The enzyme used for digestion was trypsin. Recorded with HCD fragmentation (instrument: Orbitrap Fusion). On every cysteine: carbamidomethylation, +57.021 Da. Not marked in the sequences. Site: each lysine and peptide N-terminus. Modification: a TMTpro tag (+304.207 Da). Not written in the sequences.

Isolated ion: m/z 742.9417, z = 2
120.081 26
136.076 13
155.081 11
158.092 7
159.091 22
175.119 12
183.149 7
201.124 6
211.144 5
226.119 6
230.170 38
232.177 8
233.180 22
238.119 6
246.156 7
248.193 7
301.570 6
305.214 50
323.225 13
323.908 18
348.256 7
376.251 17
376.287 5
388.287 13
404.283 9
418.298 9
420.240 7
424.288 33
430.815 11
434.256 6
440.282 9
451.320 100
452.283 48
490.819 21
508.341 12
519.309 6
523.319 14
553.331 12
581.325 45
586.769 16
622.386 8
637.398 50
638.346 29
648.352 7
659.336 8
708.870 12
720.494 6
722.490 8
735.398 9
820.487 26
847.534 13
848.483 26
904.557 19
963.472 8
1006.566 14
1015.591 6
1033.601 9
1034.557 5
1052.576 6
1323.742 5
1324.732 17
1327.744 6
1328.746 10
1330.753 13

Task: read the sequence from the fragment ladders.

The precursor sits at m/z 742.9417 with charge 2+, so the neutral mass is 1483.869 Da.

The y ions, taken from the C-terminus, build up from water plus a proton (19.018):
y1 451.320: +432.302 = K(+304.21)
y2 637.398: +186.078 = W
y4 847.534: +210.136 = tentatively L/I + P, order unknown
y5 904.557: +57.023 = G
y6 1033.601: +129.044 = E
From: last y ion; to: whole peptide (MH+); difference: 451.28 = F with the terminal +304.21

b ions: N-terminus first, starting mass one proton (1.007):
b1 452.283: +451.276 = F with the terminal +304.21
b2 581.325: +129.042 = E
b3 638.346: +57.021 = G
b4 735.398: +97.052 = P
b5 848.483: +113.085 = L/I
b6 1034.557: +186.074 = W
How far from the last b ion to MH+ minus water? 432.31 = K(+304.21)

Assigned peptide FEGPLWK, theoretical mass 1483.868 Da. Caveat: nothing in these steps tells L from I.

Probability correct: 99%
Peaks accounted for: imm(F) 120.081; int(GP) 155.081; imm(W) 159.091; int(PL-CO) 183.149; int(PL) 211.144; cleaved tag 305.214; a1 424.288; y1 451.320; b1 452.283; a2 553.331; b2 581.325; y2 637.398; b3 638.346; b4 735.398; a5 820.487; y4 847.534; b5 848.483; y5 904.557; a6 1006.566; y6-H2O 1015.591; y6 1033.601; b6 1034.557